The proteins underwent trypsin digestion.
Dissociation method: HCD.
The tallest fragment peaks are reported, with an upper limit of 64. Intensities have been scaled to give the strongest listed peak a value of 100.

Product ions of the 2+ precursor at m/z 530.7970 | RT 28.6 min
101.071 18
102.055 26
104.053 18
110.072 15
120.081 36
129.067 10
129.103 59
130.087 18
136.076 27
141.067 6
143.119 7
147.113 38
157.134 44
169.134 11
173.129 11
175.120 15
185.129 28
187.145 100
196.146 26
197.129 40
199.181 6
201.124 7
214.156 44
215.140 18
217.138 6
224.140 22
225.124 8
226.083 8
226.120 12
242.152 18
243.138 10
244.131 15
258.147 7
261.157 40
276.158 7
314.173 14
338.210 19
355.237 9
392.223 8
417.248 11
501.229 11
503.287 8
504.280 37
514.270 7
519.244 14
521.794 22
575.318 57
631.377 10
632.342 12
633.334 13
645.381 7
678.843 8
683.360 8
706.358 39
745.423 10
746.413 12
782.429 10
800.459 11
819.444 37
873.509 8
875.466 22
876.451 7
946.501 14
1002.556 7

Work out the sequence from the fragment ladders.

Precursor: m/z 530.7970; charge: 2+; neutral mass: 1059.579 Da.

The y series goes from the C-terminus, and its starting value is water plus a proton (19.018):
y1 147.113: +128.095 = K
y2 261.157: +114.044 = N
y ion 417.248: +156.091 = maybe R, or G + V; order not shown
y ion 504.280: +87.032 = S
y ion 575.318: +71.038 = A
y ion 706.358: +131.040 = M
y ion 819.444: +113.086 = L/I
From the last y ion to the whole peptide (MH+): 241.14 = maybe L/I + Q; order not shown

b ions read from the N-terminal end; the starting point is a proton (1.007):
b2 242.152: +241.145 = maybe L/I + Q; order not shown
b3 355.237: +113.085 = L/I

Result: [241.145]LMAS[156.091]NK, incomplete where a mass is shown. Mass does not tell L from I, so L stands for either.

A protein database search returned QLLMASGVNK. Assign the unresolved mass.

QL accounts for the 241.145 gap (calc. 241.143).
GV accounts for the 156.091 gap (calc. 156.090).
Its calculated mass is 1059.575 Da, and the precursor gives 1059.579.

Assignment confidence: secure
Marked peaks: {"101.07": "a1", "104.05": "imm. M", "129.10": "y1-18", "130.09": "y1-17", "147.11": "y1", "214.16": "a2", "224.14": "b2-18", "225.12": "b2-17", "242.15": "b2", "244.13": "y2-17", "261.16": "y2", "338.21": "b3-17", "355.24": "b3", "417.25": "y4", "504.28": "y5", "521.79": "precursor-18^2", "575.32": "y6", "683.36": "b7-18", "706.36": "y7", "782.43": "b8-18", "819.44": "y8"}
Likely also present: TLENEEEIKNLEK/3 at m/z 530.28, with b2 215.14, y2 276.16, y4 503.29, y5 631.38, y7 873.51, y8 1002.56